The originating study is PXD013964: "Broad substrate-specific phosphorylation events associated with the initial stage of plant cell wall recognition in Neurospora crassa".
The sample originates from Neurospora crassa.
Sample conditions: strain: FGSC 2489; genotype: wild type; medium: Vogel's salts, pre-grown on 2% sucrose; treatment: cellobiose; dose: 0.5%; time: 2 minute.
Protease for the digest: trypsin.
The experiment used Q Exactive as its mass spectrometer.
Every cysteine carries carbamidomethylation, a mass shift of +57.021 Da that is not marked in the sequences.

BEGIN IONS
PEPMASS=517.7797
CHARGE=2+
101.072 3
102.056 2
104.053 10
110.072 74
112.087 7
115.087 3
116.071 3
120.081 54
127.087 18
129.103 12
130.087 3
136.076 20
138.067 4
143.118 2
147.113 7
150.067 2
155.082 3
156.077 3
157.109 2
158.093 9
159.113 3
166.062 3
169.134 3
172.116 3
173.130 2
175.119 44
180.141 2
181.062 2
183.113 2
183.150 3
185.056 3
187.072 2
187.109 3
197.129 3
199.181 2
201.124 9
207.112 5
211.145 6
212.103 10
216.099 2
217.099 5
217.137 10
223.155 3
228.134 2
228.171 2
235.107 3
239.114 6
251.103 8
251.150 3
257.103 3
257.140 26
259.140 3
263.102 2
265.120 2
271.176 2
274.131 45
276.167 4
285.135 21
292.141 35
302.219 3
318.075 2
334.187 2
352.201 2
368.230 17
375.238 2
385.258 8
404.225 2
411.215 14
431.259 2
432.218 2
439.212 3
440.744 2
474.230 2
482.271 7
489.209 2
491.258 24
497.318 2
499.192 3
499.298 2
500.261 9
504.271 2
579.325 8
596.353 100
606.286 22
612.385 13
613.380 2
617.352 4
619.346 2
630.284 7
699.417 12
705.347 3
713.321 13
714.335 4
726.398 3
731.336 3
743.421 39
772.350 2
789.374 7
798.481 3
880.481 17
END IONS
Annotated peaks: immonium H (110.072) | immonium R-NH3 (112.087) | immonium F (120.081) | a2 (127.087) | b2 (155.082) | y1-H2O (157.109) | y1-NH3 (158.093) | y1 (175.119) | internal PL-CO (183.150) | internal PL (211.145) | internal PN (212.103) | internal HF-CO (257.140) | y2-NH3 (271.176) | b3-H2O (274.131) | internal HF (285.135) | b3 (292.141) | y3-NH3 (368.230) | y3 (385.258) | a4 (411.215) | b4 (439.212) | y7^2 (440.744) | y4-NH3 (482.271) | y4 (499.298) | y5-NH3 (579.325) | y5 (596.353) | y6-NH3 (726.398) | y6 (743.421) | y7 (880.481)
Proposed peptides:
  GPHFPNPLR, probability 99%
PTMs: none; Precursor mass error: -0.9 ppm; Bonds covered: 6 of 8; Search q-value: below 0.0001; Source protein: Uroporphyrinogen decarboxylase (NCU02771, Q7SE23); Position in protein: 130-138; Organism: Neurospora crassa; Order not fixed by the main ion series: G1-P2, P7-L8